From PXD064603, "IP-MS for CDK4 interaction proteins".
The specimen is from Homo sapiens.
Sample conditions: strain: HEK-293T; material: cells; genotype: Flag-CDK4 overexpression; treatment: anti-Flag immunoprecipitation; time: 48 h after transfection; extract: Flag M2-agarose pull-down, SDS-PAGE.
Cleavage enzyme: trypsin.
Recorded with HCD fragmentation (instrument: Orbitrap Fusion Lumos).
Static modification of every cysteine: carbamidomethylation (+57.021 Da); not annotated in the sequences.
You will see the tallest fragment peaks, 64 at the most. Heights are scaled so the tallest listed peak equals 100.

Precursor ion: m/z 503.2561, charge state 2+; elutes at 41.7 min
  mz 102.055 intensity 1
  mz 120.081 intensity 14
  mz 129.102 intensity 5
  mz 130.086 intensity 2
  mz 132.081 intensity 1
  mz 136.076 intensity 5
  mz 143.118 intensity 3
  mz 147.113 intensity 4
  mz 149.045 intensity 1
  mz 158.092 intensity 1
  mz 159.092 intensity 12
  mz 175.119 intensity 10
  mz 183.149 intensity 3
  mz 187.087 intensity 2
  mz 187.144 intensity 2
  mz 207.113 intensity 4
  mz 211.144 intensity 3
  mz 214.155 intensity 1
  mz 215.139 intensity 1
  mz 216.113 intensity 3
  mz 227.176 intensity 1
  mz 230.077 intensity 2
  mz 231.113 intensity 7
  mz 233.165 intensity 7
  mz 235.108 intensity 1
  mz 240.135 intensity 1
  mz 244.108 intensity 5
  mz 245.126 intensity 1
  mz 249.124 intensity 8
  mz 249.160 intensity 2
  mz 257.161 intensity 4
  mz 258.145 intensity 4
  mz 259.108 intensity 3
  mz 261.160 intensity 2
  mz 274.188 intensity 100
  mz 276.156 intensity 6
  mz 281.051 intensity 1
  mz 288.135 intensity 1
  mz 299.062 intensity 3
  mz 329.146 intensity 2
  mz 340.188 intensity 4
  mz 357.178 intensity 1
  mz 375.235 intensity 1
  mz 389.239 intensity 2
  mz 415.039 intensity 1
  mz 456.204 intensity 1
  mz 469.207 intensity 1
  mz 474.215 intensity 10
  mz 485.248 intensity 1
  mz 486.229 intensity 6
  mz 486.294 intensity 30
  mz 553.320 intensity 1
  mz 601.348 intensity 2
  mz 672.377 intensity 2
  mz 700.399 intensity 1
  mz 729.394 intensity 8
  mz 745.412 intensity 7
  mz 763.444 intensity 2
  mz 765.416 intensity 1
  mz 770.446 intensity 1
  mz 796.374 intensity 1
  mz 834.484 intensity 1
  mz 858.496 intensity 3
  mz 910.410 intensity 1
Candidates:
1. EFGWPLEK: 99%
Modified residues: none
Elemental formula: C49H68N10O13
Monoisotopic mass: 1004.4967 Da
Precursor error: +0.9 ppm
Intensity explained: 32%
Bond coverage: 6 of 7
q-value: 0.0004
Protein: Protein phosphatase Slingshot homolog 1 (SSH1, Q8WYL5)
Protein positions: 411-418
Protein's organism: Homo sapiens
Measured neutral mass: 1004.498 Da
Peaks accounted for:
  147.113 y1+
  276.156 y2+
  389.239 y3+
  486.294 y4+
  672.377 y5+
  729.394 y6+
  129.102 y1-H2O+
  130.086 y1-NH3+
  258.145 y2-H2O+
  259.108 b2-H2O+
  102.055 a1+
  249.124 a2+
  340.188 int(PLE)
  120.081 immonium F
  159.092 immonium W